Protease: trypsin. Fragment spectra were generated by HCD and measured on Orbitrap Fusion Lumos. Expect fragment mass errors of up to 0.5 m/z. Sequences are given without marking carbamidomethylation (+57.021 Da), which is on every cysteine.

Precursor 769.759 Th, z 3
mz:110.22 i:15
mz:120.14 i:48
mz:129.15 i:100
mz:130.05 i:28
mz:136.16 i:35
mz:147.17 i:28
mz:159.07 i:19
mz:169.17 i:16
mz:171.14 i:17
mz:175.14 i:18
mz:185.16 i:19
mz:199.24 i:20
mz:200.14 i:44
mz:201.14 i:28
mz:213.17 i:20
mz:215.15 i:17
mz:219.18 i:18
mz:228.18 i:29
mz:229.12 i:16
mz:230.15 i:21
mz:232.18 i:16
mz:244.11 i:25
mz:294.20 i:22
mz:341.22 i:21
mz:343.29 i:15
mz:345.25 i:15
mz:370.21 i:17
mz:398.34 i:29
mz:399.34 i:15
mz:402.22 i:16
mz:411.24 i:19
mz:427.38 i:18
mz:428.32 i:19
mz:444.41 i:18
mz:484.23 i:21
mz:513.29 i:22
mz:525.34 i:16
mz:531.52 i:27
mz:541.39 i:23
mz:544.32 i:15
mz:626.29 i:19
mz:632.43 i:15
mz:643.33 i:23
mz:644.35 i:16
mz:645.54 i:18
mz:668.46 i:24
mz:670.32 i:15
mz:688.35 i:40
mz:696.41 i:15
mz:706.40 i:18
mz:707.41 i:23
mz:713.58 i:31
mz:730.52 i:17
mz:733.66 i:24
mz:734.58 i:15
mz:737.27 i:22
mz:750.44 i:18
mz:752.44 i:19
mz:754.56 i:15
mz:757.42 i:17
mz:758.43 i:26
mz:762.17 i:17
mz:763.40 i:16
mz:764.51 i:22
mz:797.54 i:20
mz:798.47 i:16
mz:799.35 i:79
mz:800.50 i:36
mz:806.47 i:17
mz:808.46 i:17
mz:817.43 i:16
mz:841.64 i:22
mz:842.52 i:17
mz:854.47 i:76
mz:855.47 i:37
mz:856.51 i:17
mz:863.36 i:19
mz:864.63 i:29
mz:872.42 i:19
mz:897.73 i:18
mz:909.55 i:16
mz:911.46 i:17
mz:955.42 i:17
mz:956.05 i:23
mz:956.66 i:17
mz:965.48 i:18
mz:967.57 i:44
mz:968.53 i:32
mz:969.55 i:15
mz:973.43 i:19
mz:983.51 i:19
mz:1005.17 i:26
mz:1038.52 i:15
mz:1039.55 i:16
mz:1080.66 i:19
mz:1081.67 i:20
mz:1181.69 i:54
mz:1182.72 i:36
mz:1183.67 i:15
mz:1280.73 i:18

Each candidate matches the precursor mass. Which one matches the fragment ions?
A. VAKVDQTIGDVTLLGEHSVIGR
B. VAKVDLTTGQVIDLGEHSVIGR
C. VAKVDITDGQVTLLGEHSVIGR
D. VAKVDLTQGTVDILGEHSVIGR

Candidate C. Count the b and y ions that match: 25 for A, 23 for B, 27 for C and 25 for D.

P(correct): 99%
Fragment matches: 110.22 H immonium; 171.14 b2; 175.14 y1; 200.14 b4^2+; 215.15 y2-NH3; 232.18 y2; 345.25 y3; 398.34 b4; 444.41 y4; 513.29 b5 or y5-H2O; 668.46 y6; 733.66 y14^2+; 797.54 y7; 841.64 y16^2+; 854.47 y8; 855.47 y8 isotope; 967.57 y9; 968.53 y9 isotope; 1005.17 y19^2+; 1038.52 b20^2+; 1080.66 y10; 1181.69 y11; 1182.72 y11 isotope; 1280.73 y12